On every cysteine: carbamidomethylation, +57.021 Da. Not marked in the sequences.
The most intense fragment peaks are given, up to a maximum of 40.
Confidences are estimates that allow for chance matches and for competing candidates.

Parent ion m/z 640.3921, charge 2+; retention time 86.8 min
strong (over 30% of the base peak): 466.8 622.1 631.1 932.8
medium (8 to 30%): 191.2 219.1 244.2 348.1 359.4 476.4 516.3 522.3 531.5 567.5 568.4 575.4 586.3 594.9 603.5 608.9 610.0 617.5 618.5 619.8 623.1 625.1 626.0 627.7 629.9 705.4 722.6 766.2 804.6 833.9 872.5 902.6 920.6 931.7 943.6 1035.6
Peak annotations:
476.4	y4
575.4	y5 +V
722.6	y6 +F
932.8	y8 +PI
466.8	y8²⁺
531.5	y9²⁺ +E
219.1	b2 +AF
348.1	b3 +E
705.4	b6 +PIF
804.6	b7 +V
191.2	a2
631.1	prec-H2O²⁺
Rank 1: AFEPIFVPLIK[Label:13C(6)]
Chance of being right: 99%
Elemental formula: C59[13C]6H100N12O14
Calculated mass: 1278.7683 Da
Matched intensity: 45%
Cleavages seen: 5 of 10
Protein match: Uroporphyrinogen-III synthase (HEM4, P06174)
Species: Saccharomyces cerevisiae
Residues the ladder does not order: A1-F2, P4-I5, P8-K11

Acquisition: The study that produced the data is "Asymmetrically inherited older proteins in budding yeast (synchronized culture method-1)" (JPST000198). The analysed material came from Saccharomyces cerevisiae. Recorded for this sample: material: mother cells; treatment: alpha-factor synchronization; time: one cell cycle after G1 release; fraction: fraction 13. Cleaved with trypsin. The mass spectrometer used for acquisition was LTQ Orbitrap. Low-resolution MS/MS; allow 0.5 m/z on fragment masses.